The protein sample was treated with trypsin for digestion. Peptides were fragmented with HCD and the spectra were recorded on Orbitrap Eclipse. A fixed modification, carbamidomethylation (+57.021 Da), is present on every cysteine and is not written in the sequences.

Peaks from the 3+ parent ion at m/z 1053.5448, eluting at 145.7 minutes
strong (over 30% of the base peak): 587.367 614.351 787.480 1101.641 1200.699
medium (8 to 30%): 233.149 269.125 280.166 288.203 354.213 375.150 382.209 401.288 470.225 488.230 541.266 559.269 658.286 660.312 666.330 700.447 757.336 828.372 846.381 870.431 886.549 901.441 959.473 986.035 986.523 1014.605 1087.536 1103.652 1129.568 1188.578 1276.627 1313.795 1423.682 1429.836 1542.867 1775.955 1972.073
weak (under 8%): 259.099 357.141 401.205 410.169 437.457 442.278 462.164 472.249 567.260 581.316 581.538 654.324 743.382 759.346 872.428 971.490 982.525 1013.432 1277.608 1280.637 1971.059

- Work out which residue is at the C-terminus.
  Arginine, R.

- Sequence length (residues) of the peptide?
  The peptide has 29 residues.

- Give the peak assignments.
  288.203: y2+, 357.141: b4-H2O+, 375.150: b4+, 401.288: y3+, 462.164: int. TMND, 470.225: b5-H2O+, 488.230: b5+, 541.266: b6-H2O+, 559.269: b6+, 587.367: y4+, 658.286: int. PVTMND, 700.447: y5+, 757.336: b8-H2O+, 787.480: y6+, 828.372: b9-H2O+, 846.381: b9+, 886.549: y7+, 959.473: b10+, 986.035: y17++, 1014.605: y8+, 1087.536: b11+, 1101.641: y9+, 1188.578: b12+, 1200.699: y10+, 1313.795: y11+, 1542.867: y13+, 1971.059: y17+, 1972.073: y17+ isotope

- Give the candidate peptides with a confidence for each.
  SATDIASEALQTPVTMNDLVSQVSIWLLR
Conf.: almost certain, 99%

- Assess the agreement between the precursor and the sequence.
  That is an error of -6.4 ppm, since the calculated m/z is 1053.5516.